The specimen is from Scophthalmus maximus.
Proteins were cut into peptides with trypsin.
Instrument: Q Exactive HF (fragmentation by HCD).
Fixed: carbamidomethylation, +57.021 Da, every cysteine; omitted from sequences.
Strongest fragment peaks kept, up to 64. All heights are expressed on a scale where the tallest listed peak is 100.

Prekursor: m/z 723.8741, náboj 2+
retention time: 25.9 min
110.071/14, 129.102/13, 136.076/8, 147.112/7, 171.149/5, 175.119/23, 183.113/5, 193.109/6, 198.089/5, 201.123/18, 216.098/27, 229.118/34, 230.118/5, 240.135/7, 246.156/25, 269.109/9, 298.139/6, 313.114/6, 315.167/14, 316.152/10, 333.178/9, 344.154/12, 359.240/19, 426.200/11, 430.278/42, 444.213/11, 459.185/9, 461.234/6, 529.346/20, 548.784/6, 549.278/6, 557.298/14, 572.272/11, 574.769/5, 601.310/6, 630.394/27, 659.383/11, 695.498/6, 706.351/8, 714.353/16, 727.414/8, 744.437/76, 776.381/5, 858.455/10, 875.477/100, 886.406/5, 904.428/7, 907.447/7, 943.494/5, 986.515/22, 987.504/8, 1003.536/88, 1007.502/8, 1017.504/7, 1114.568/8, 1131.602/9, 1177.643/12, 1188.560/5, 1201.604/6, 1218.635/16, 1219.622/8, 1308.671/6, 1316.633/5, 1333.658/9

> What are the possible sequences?
LDSQQMNTVALAR [99%]

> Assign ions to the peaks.
y(1) 175.119
internal SQ-18 198.089
a(2) 201.123
internal SQ 216.098
b(2) 229.118
y(2) 246.156
b(3)-18 298.139
internal NTV 315.167
b(3) 316.152
internal SQQ 344.154
y(3) 359.240
b(4)-18 426.200
y(4) 430.278
b(4) 444.213
internal DSQQ 459.185
y(5) 529.346
y(10)-18^2 557.298
b(5) 572.272
y(11)-17^2 601.310
y(6) 630.394
y(7)-17 727.414
y(7) 744.437
y(8)-17 858.455
y(8) 875.477
y(9)-17 986.515
y(9) 1003.536
y(10)-17 1114.568
y(10) 1131.602
y(11) 1218.635
y(12)-17 1316.633
y(12) 1333.658

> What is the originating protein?
Apolipoprotein Bb, tandem duplicate 1 (apobb.1, A0A8D3B725), residues 2901 to 2913 (not unique: other genes encoding it, 1).